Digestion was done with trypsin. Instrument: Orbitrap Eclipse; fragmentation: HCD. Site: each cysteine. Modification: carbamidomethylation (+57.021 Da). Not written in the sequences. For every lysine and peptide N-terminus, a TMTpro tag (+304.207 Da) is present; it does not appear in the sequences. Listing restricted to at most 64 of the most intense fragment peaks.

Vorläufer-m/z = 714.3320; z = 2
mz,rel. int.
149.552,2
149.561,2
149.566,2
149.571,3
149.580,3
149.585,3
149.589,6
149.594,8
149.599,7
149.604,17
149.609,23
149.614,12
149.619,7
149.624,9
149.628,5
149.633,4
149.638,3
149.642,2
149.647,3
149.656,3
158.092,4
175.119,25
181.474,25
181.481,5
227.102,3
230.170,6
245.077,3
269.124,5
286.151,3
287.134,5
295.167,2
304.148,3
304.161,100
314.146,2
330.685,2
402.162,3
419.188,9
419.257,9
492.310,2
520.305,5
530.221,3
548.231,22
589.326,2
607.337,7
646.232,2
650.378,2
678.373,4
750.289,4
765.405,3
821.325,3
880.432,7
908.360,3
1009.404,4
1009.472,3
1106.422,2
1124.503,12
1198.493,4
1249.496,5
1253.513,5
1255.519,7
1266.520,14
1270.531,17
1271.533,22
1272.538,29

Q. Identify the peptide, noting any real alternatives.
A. NTSASDEDER
Probability correct: 0.99

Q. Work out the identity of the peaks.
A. [(158.092, "y(1)-NH3+"), (175.119, "y(1)+"), (245.077, "internal-DE"), (286.151, "y(2)-H2O+"), (287.134, "y(2)-NH3+"), (304.161, "y(2)+"), (402.162, "y(3)-NH3+"), (419.188, "y(3)+"), (419.257, "b(1)+"), (492.310, "a(2)+"), (520.305, "b(2)+"), (530.221, "y(4)-H2O+"), (548.231, "y(4)+"), (589.326, "b(3)-H2O+"), (607.337, "b(3)+"), (646.232, "y(5)-NH3+"), (650.378, "a(4)+"), (678.373, "b(4)+"), (750.289, "y(6)+"), (765.405, "b(5)+"), (821.325, "y(7)+"), (880.432, "b(6)+"), (908.360, "y(8)+"), (1009.404, "y(9)+"), (1009.472, "b(7)+"), (1124.503, "b(8)+")]